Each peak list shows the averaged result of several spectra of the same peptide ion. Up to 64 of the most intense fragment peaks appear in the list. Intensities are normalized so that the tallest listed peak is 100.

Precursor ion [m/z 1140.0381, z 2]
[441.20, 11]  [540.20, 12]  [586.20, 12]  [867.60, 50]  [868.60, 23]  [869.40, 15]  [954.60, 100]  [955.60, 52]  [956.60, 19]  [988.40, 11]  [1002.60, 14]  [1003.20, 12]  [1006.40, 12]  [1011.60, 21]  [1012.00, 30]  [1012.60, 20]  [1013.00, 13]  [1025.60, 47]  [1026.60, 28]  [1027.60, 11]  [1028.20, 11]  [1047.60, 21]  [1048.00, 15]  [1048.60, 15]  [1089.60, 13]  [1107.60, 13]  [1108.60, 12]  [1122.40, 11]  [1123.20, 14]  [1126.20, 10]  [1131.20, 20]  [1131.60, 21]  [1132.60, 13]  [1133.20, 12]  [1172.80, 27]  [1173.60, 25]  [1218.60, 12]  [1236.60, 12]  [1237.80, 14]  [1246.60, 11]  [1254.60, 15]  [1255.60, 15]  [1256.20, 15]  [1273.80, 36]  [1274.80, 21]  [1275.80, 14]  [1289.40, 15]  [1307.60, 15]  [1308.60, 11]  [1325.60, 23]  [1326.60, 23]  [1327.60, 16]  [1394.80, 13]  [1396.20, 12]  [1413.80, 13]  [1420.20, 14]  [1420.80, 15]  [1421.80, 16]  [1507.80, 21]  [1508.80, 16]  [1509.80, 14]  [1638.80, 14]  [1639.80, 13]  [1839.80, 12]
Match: ADAPSAQMSFTFASPTEVFFK (confidence 0.99)
Molecular formula: C105H151N23O32S
Monoisotopic mass: 2278.0616 Da
Explained intensity: 57%
Order not shown by the fragments: A1-A3, P4-Q7, P15-V18, F19-K21
Assignments: {"954.60": "y8", "955.60": "y8 iso1", "867.60": "y7", "1025.60": "y9", "1273.80": "y11", "1026.60": "y9 iso1", "1172.80": "y10", "1325.60": "b13", "1326.60": "b13 iso1", "868.60": "y7 iso1", "1011.60": "y18(2+)", "1274.80": "y11 iso1", "1507.80": "y13", "1131.20": "p-18(2+)", "1508.80": "y13 iso1", "1421.80": "y12 iso1", "1307.60": "b13-18", "1254.60": "b12", "1255.60": "b12 iso1", "1420.80": "y12", "1638.80": "y14", "1107.60": "b11", "1089.60": "b11-18", "1639.80": "y14 iso1", "1006.40": "b10", "1236.60": "b12-18", "441.20": "y3", "1308.60": "b13-18 iso1"}

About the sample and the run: The sample is from Danio rerio. MS/MS fragmentation: CID. Low-resolution MS/MS; allow 0.5 m/z on fragment masses.